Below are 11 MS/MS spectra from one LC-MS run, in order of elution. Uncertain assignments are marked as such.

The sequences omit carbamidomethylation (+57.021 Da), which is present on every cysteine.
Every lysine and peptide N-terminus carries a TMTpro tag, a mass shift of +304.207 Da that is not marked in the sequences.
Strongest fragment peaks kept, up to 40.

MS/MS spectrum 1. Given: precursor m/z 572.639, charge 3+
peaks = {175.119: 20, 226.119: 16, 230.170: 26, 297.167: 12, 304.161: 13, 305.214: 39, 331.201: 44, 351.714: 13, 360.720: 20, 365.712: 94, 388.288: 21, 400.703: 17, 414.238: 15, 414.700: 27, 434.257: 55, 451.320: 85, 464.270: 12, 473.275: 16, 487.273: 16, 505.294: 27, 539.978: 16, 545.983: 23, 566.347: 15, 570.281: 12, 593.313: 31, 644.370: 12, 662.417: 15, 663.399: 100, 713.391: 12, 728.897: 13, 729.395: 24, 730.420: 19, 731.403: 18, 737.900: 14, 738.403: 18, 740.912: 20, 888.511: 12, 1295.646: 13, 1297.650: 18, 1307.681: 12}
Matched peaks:
b1: 434.257
b3^2: 331.201
intact tag: 305.214
b2: 505.294
y1: 175.119
b3-17: 644.370
Best candidate: EARLS(ph)S(ph)KR picked at isotope +1 (95%)
Chemical formula: C54[13C]14H123N17[15N]4O25P2
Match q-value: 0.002

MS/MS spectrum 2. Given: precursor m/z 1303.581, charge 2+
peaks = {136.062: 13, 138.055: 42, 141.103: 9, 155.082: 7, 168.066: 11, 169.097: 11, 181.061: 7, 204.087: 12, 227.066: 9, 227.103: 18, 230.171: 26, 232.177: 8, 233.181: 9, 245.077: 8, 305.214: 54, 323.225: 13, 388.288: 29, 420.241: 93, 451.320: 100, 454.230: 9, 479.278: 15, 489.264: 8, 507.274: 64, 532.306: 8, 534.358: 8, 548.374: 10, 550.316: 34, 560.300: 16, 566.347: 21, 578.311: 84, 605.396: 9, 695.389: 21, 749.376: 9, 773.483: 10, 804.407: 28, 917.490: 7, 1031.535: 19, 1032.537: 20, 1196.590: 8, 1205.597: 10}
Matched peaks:
y1: 451.320
b1: 420.241
b3: 578.311
b2: 507.274
intact tag: 305.214
a3: 550.316
b5: 804.407
y3: 695.389
y2: 566.347
b7 iso1: 1032.537
b7: 1031.535
int(PE): 227.103
b3-18: 560.300
a2: 479.278
int(AP): 169.097
int(PELN): 454.230
int(AP-28): 141.103
int(ED-18): 227.066
b2-18: 489.264
int(ED): 245.077
b6: 917.490
Best candidate: DSAPELNVS(ph)S(ph)SETEEDK picked at isotope +1 (25%); else DSAPELNVS(ph)SSET(ph)EEDK picked at isotope +1 (20%); else DSAPELNVS(ph)SS(ph)ETEEDK picked at isotope +1 (20%); else DSAPELNVSS(ph)S(ph)ETEEDK picked at isotope +1 (10%)
The doubt is over which residue is modified.

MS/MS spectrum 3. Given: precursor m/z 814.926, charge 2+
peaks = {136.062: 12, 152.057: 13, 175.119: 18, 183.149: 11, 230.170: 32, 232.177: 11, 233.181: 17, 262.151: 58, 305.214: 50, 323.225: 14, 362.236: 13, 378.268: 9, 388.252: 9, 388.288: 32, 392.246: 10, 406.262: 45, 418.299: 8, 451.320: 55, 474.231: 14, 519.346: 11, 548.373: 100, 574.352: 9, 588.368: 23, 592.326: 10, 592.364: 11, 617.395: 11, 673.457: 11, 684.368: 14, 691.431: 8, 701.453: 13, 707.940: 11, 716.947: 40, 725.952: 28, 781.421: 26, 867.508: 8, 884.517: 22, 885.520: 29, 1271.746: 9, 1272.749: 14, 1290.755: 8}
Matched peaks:
y2: 548.373
y1: 451.320
intact tag: 305.214
b1: 406.262
b4-18: 781.421
b3-98: 588.368
b4-98: 701.453
b2: 519.346
y3-98: 617.395
a1: 378.268
Best candidate: TIS(ph)INS(ph)PK picked at isotope +1 (99%)
Chemical formula: C53[13C]14H118N12[15N]4O25P2
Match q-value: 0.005

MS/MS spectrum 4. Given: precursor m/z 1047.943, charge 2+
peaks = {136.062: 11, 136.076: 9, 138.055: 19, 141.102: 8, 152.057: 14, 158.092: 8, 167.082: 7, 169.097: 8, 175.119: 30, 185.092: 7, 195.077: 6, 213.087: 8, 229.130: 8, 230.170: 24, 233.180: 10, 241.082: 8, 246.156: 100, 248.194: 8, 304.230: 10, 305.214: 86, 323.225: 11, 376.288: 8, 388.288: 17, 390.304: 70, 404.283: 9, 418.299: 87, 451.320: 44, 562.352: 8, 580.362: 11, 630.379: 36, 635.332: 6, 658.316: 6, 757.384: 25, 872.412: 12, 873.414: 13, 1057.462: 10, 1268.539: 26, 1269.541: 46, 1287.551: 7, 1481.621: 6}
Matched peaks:
y2: 246.156
b1: 418.299
intact tag: 305.214
a1: 390.304
b3: 630.379
y1: 175.119
y7-98: 757.384
y8-98 iso1: 873.414
y8-98: 872.412
y1-17: 158.092
int(PD): 213.087
y2-17: 229.130
int(PD-28): 185.092
y6-98: 658.316
Best candidate: IPDPDS(ph)DDVS(ph)EVDAR picked at isotope +1 (99%)
Chemical formula: C74[13C]7H131N19[15N]2O39P2
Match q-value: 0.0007

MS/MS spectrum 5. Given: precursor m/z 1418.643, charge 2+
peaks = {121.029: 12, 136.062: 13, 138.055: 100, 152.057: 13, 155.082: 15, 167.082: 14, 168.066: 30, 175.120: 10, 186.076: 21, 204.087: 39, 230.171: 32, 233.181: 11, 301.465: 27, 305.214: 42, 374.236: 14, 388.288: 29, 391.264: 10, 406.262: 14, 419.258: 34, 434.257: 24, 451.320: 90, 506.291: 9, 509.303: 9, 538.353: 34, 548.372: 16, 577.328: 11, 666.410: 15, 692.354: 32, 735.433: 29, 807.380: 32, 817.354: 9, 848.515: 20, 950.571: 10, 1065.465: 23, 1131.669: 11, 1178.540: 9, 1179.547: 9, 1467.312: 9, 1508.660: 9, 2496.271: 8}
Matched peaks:
y1: 451.320
intact tag: 305.214
b1: 419.258
y2: 538.353
b4: 692.354
b5: 807.380
y4-98: 735.433
b7: 1065.465
y5-98: 848.515
y3: 666.410
b3: 577.328
a1: 391.264
b2: 506.291
b8 iso1: 1179.547
b11: 1508.660
b8: 1178.540
Best candidate: NSADDEELTNDS(ph)LTLS(ph)QSK picked at isotope +1 (65%); else NSADDEELTNDSLT(ph)LS(ph)QSK picked at isotope +1 (30%)
The doubt is over which residue is modified.

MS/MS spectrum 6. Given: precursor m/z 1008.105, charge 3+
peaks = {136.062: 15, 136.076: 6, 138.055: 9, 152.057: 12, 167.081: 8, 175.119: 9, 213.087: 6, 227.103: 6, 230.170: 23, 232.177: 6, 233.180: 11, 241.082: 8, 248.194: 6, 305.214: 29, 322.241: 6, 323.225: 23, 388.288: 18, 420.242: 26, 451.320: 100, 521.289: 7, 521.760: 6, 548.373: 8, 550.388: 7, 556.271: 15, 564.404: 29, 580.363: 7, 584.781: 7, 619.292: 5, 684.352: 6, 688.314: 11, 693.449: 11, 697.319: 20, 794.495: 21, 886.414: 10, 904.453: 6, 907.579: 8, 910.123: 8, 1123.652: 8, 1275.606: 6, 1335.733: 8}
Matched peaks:
y1: 451.320
y2: 564.404
intact tag: 305.214
b1: 420.242
y4: 794.495
b7-98^2: 556.271
y3: 693.449
b5: 886.414
y9: 1335.733
y5: 907.579
y7: 1123.652
b8-98^2: 584.781
b2: 521.289
b3: 684.352
int(PD): 213.087
immonium Y: 136.076
b6^2: 521.760
Best candidate: DTYSDRS(ph)GSS(ph)S(ph)PDSEITELK (50%); else DTYSDRS(ph)GS(ph)SS(ph)PDSEITELK (35%); else DTYSDRS(ph)GS(ph)S(ph)SPDSEITELK (10%)
The doubt is over which residue is modified.

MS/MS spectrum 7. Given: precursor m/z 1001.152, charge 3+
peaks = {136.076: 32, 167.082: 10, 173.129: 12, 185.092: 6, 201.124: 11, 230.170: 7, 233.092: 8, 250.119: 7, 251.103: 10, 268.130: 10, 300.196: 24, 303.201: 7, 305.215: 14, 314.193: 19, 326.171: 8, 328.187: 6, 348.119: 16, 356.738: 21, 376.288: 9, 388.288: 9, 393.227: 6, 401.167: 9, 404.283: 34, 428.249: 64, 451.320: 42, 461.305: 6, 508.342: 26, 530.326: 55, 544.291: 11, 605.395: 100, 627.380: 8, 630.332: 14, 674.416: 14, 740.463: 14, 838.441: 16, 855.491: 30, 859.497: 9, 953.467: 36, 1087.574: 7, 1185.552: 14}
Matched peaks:
y3: 605.395
b3-98: 530.326
y1: 451.320
b6: 953.467
b1: 404.283
immonium Y: 136.076
b6-98: 855.491
y2: 508.342
b5: 838.441
y4-98: 674.416
b8-18: 1185.552
b5-98: 740.463
intact tag: 305.215
int(SL-28): 173.129
int(SL): 201.124
int(YS): 251.103
int(PS-18): 167.082
a1: 376.288
y6-98: 859.497
int(YS-18): 233.092
b4-98: 627.380
int(PLD): 326.171
y3^2: 303.201
b2: 461.305
int(LVD): 328.187
int(PS): 185.092
Best candidate: VGS(ph)PLDYSLVDLPSTNGQS(ph)PGK picked at isotope +2 (85%); else VGS(ph)PLDYS(ph)LVDLPSTN(deam)GQSPGK picked at isotope +1 (5%)
Chemical formula: C113[13C]14H207N27[15N]4O47P2

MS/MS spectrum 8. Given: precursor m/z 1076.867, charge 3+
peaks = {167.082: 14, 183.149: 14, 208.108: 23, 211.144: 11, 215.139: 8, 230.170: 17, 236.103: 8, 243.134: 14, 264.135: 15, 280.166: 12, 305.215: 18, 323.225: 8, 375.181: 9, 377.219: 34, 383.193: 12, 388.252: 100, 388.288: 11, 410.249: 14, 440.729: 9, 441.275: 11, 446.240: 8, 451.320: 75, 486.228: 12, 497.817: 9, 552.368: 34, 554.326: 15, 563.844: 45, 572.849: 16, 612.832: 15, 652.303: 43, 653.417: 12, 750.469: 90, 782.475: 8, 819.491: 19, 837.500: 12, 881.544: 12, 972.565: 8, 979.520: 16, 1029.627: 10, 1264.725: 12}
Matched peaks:
y4: 750.469
y1: 451.320
y8-98^2: 563.844
b3-98: 652.303
y2: 552.368
y5-98: 819.491
intact tag: 305.215
y8^2: 612.832
int(PL-28): 183.149
y5-98^2: 410.249
int(LE): 243.134
b1: 486.228
y3: 653.417
int(PL): 211.144
y7-98: 1029.627
int(LE-28): 215.139
Best candidate: T(ph)PS(ph)PLALEDTVELSSPPLS(ph)PTTK (35%); else T(ph)PSPLALEDTVELSS(ph)PPLS(ph)PTTK (30%); else T(ph)PSPLALEDT(ph)VELSSPPLS(ph)PTTK (15%); else T(ph)PSPLALEDTVELS(ph)SPPLS(ph)PTTK (10%)
The doubt is over which residue is modified.

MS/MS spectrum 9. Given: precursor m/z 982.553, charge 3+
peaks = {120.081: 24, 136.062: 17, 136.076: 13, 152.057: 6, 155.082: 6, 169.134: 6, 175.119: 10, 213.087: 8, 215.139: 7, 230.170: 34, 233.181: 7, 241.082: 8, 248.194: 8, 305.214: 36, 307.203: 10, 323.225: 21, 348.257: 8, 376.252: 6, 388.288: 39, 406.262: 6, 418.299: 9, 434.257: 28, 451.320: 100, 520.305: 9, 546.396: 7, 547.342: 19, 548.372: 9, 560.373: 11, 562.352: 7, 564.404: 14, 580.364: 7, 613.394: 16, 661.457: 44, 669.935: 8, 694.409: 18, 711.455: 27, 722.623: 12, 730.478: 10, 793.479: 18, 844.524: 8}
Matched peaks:
y1: 451.320
y3: 661.457
intact tag: 305.214
b1: 434.257
b7-98^2: 711.455
immonium F: 120.081
b2: 547.342
b4: 793.479
b3: 694.409
b5^2: 613.394
y2: 564.404
y4-98: 730.478
y5-98: 844.524
b6^2: 669.935
y2-18: 546.396
a1: 406.262
Best candidate: ELFVKLT(ph)PVSLSNS(ph)PIK picked at isotope +1 (90%)
Chemical formula: C111[13C]21H223N23[15N]6O40P2

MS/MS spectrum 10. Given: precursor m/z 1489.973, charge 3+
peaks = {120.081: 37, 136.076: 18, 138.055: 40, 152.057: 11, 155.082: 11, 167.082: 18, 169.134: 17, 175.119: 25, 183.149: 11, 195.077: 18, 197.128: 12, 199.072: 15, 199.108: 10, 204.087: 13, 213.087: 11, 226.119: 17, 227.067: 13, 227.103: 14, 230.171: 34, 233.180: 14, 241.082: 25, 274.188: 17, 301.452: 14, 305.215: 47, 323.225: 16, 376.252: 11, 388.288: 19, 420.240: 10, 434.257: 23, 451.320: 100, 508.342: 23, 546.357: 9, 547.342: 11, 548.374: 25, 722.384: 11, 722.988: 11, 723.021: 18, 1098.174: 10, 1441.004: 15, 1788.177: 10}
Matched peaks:
intact tag: 305.215
immonium F: 120.081
y1: 175.119
b1: 434.257
immonium Y: 136.076
y2: 274.188
y6: 722.384
b2: 547.342
Best candidate: EIQNMDDNIDETY(ph)GVNVQFESDEEEGDEDVYGEVR picked at isotope +2 (30%); else EIQNMDDNIDETYGVNVQFES(ph)DEEEGDEDVYGEVR picked at isotope +2 (15%); else EIQNMDDNIDET(ph)YGVNVQFESDEEEGDEDVYGEVR picked at isotope +2 (10%)
The doubt is over which residue is modified.

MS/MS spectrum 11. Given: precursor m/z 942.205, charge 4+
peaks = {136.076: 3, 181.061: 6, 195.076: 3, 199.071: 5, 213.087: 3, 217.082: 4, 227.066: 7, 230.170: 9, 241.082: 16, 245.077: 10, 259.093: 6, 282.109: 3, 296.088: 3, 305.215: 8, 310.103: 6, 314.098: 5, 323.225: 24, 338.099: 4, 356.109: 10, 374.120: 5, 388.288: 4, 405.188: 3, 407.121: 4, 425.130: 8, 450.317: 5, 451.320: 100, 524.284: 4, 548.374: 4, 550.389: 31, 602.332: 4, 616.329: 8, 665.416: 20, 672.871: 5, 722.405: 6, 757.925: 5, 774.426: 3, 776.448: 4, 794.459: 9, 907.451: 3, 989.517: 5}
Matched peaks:
intact tag: 305.215
y8: 989.517
y4: 524.284
b14^2: 907.451
y6: 774.426
immonium Y: 136.076
Best candidate: GNHVIRDEEVSSADISSS(ph)S(ph)EVISQHLVSYR picked at isotope +1 (10%); else GNHVIRDEEVSSADISS(ph)SS(ph)EVISQHLVSYR picked at isotope +1 (10%); else GNHVIRDEEVSSADIS(ph)SSS(ph)EVISQHLVSYR picked at isotope +1 (10%); else GNHVIRDEEVSSADISS(ph)S(ph)SEVISQHLVSYR picked at isotope +1 (10%)
The doubt is over which residue is modified.

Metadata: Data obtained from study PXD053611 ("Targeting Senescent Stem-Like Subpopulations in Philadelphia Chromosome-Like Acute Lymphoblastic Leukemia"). The sample material stems from Mus musculus. The study looks for mechanisms of therapeutic escape in CRLF2-rearranged Ph-like acute lymphoblastic leukemia patient-derived xenografts treated in vivo with the JAK inhibitor ruxolitinib. Leukemia cells harvested at five treatment timepoints from two xenograft models were combined in one TMT16 phosphoproteomics pool. The pool was fractionated, and each run is one fraction. The sample: run type: fraction series; material: leukemia cells from xenograft; health: CRLF2-rearranged Ph-like B-cell acute lymphoblastic leukemia; treatment: ruxolitinib in vivo; extract: TiO2 phosphopeptide enrichment; mixed channels: ruxolitinib 0, 3, 7, 28, 56 days in two xenograft models; fraction: 6. For digestion, trypsin was used. Spectra were acquired by HCD fragmentation; the instrument was Q Exactive HF.